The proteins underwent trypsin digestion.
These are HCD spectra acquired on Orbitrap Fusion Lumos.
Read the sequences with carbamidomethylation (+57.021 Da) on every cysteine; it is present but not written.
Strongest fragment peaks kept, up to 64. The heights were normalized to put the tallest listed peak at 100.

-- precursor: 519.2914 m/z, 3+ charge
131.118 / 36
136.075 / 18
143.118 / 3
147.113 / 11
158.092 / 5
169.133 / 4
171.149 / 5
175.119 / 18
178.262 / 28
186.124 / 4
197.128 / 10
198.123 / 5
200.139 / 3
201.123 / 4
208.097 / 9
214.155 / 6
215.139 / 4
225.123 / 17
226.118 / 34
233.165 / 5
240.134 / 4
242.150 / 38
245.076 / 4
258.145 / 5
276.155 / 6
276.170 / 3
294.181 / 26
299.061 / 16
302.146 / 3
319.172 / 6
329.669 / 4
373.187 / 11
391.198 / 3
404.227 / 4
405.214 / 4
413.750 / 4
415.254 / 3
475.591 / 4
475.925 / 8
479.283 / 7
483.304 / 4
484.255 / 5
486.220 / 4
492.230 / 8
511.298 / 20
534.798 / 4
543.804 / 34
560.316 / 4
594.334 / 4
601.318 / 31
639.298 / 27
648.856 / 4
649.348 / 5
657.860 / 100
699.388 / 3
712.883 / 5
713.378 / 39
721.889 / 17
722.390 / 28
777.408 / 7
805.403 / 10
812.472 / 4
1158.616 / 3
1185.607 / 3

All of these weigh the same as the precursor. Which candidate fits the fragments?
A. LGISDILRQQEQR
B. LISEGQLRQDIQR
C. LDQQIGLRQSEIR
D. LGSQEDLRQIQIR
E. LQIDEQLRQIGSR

E; LQIDEQLRQIGSR. Matched b and y ion counts: 2 for A, 2 for B, 2 for C, 3 for D and 10 for E.

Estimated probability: 0.99
Fragment assignments: {"175.119": "y1", "319.172": "y3", "560.316": "y5", "415.254": "y7^2", "479.283": "y8^2", "543.804": "y9^2", "601.318": "y10^2", "657.860": "y11^2", "721.889": "y12^2", "242.150": "b2", "158.092": "y1-NH3", "302.146": "y3-NH3", "699.388": "y6-NH3", "812.472": "y7-NH3", "534.798": "y9-H2O^2", "648.856": "y11-H2O^2", "649.348": "y11-NH3^2", "712.883": "y12-H2O^2", "713.378": "y12-NH3^2", "225.123": "b2-NH3", "214.155": "a2", "240.134": "int(IGS-H2O)", "245.076": "int(DE)", "258.145": "int(IGS)", "486.220": "int(QIDE)", "722.390": "y12^2 13C"}